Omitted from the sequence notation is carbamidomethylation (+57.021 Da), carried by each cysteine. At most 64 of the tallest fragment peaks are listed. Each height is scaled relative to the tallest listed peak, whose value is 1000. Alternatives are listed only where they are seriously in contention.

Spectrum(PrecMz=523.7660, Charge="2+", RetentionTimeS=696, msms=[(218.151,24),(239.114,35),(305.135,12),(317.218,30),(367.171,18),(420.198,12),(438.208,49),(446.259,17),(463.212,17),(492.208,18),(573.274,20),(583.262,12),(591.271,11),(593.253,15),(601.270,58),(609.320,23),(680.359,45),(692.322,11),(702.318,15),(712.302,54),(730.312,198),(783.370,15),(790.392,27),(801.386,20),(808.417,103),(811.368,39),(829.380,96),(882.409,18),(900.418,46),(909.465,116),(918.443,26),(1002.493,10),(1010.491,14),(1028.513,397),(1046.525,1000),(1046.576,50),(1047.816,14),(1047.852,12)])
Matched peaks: 218.151 = y2, 317.218 = y3, 446.259 = y4, 609.320 = y5, 680.359 = y6, 808.417 = y7, 909.465 = y8, 239.114 = b2, 367.171 = b3, 438.208 = b4, 601.270 = b5, 730.312 = b6, 829.380 = b7, 900.418 = b8, 420.198 = b4-H2O, 583.262 = b5-H2O, 712.302 = b6-H2O, 811.368 = b7-H2O, 882.409 = b8-H2O, 573.274 = a5, 702.318 = a6, 801.386 = a7, 1046.525 = parent, 492.208 = int(QAYE)
Ranking: {"HTQAYEVAK": 0.99}
Modifications: none
Molecular formula: C46H71N13O15
Mass error: -1.7 ppm
Matched intensity: 77%
Bond coverage: 8 of 8
Taxon: Akkermansia muciniphila
Precursor neutral mass: 1045.517 Da
Cleavage: one end was not made by the enzyme
Residues the ladder does not order: none

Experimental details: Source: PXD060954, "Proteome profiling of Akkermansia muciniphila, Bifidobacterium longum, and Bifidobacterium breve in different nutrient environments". The origin of the sample is Akkermansia muciniphila ATCC BAA-835. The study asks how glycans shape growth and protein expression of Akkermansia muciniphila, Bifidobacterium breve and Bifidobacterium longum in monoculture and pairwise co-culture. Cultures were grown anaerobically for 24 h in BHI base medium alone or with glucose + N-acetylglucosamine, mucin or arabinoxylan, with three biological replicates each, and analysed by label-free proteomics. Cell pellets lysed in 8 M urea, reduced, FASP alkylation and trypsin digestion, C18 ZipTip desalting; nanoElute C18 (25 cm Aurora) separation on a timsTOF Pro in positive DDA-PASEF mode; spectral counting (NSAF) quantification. Conditions of this sample: strain: ATCC BAA-835; treatment: monoculture; medium: BHI base medium; material: cell pellet; time: 24 h. Digestion enzyme: trypsin. The data come from timsTOF Pro.